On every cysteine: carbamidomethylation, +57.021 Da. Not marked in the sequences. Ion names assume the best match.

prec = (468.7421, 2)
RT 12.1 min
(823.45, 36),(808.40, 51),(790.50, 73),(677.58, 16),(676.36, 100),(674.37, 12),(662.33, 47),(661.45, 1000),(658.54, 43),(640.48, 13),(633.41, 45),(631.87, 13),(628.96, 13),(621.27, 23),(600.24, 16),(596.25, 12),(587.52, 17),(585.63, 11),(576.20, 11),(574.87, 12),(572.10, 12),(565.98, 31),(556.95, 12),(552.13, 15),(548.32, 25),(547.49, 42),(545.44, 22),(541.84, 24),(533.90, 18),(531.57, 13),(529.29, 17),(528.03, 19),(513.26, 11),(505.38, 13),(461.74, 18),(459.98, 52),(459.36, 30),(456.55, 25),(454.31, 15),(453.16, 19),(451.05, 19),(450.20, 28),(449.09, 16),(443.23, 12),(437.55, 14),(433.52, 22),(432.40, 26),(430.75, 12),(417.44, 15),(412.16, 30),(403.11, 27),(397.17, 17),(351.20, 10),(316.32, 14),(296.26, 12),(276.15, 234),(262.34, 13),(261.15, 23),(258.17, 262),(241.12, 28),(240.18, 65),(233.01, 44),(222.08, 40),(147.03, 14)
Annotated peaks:
- 276.15: y2 +EK
- 547.49: y4 +RD
- 676.36: y5 +E
- 823.45: y6 +F
- 261.15: b2 +LF
- 661.45: b5 +ERD
- 790.50: b6 +E
- 258.17: y2-H2O
- 658.54: y5-H2O
- 633.41: a5
- 459.98: parent-H2O 2+
- 662.33: b5 isotope
Proposed peptides:
* LFERDEK (prob. 95%)
Elemental formula: C41H65N11O14
Monoisotopic mass: 935.4712 Da
Intensity explained: 65%
Precursor neutral mass: 935.470 Da

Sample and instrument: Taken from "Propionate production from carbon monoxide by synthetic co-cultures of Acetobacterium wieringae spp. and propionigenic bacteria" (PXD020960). Organisms in this study: Acetobacterium wieringae and Anaerotignum neopropionicum DSM 3847. Cell pellets lysed in SDS buffer with sonication; 60 µg protein run shortly on SDS-PAGE, lane cut into four slices, reduced, alkylated, in-gel trypsin digested, C18 cleanup; nanoLC C18 reversed phase, LTQ-Orbitrap XL positive mode, data-dependent CID MS/MS, label-free quantitation. Conditions of this sample: strain: Acetobacterium wieringae strain JM + Anaerotignum neopropionicum DSM 3847; material: cell pellet; treatment: carbon monoxide with 20 mM acetate; medium: basal medium with 1 mM formate, 0.1 g/L yeast extract, 20 mM acetate, CO/N2/CO2 (50:30:20) headspace; time: day 4; extract: SDS lysate, in-gel trypsin digest; fraction: gel slice 2. enzyme=trypsin. Fragmentation technique: CID. MS2 resolution: low (0.5 m/z tolerance).